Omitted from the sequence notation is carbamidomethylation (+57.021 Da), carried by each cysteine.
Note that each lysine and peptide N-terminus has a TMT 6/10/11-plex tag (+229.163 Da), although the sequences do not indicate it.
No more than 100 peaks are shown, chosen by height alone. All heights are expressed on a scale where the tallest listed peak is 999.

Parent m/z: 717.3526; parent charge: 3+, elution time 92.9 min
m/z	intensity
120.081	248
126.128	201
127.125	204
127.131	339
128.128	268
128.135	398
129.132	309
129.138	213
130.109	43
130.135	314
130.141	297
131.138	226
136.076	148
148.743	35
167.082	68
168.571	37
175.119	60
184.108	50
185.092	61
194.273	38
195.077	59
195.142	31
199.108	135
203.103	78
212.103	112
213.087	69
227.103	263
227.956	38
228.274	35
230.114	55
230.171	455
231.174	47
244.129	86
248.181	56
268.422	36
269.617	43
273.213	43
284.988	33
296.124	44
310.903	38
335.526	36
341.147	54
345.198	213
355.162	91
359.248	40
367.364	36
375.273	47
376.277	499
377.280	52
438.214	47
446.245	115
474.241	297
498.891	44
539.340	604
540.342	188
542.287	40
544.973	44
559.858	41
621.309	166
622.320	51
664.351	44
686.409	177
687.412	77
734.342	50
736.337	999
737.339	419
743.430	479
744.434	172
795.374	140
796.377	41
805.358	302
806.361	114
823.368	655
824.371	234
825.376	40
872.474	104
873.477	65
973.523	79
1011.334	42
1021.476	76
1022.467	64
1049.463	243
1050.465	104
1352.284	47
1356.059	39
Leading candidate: DEFDSPEQTEGFYK (0.99)
PTMs: only the fixed ones; Molecular formula: C91[13C]8H142N18[15N]2O33; Calculated monoisotopic mass: 2149.0257 Da; Error: +4.8 ppm; Intensity explained: 87%; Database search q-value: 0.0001; Neutral mass: 2149.036 Da
Interpreted peaks: [(120.081, "immonium F"), (126.128, "reporter"), (127.125, "reporter"), (127.131, "reporter"), (128.128, "reporter"), (128.135, "reporter"), (129.132, "reporter"), (129.138, "reporter"), (130.135, "reporter"), (130.141, "reporter"), (131.138, "reporter"), (136.076, "immonium Y"), (167.082, "internal-SP-18"), (185.092, "internal-SP"), (199.108, "internal-PE-28"), (212.103, "internal-QT-18"), (227.103, "internal-PE"), (230.114, "internal-QT"), (230.171, "whole tag"), (231.174, "whole tag iso1"), (345.198, "b1"), (355.162, "internal-PEQ"), (359.248, "y1-17"), (376.277, "y1"), (377.280, "y1 iso1"), (446.245, "a2"), (474.241, "b2"), (539.340, "y2"), (540.342, "y2 iso1"), (542.287, "y7-18^2"), (621.309, "b3"), (686.409, "y3"), (687.412, "y3 iso1"), (736.337, "b4"), (737.339, "b4 iso1"), (743.430, "y4"), (744.434, "y4 iso1"), (795.374, "a5"), (796.377, "a5 iso1"), (805.358, "b5-18"), (806.361, "b5-18 iso1"), (823.368, "b5"), (824.371, "b5 iso1"), (825.376, "b5 iso2"), (872.474, "y5"), (873.477, "y5 iso1"), (973.523, "y6"), (1021.476, "a7"), (1049.463, "b7"), (1050.465, "b7 iso1")]

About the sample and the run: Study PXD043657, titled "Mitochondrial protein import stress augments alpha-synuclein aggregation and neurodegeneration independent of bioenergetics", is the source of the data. The material is from Mus musculus. The sample: material: spinal cord, Triton X-100 insoluble fraction; extract: 0.5% Triton X-100 insoluble fraction. Peptides were produced with trypsin as the protease. Data were collected on Orbitrap Fusion Lumos.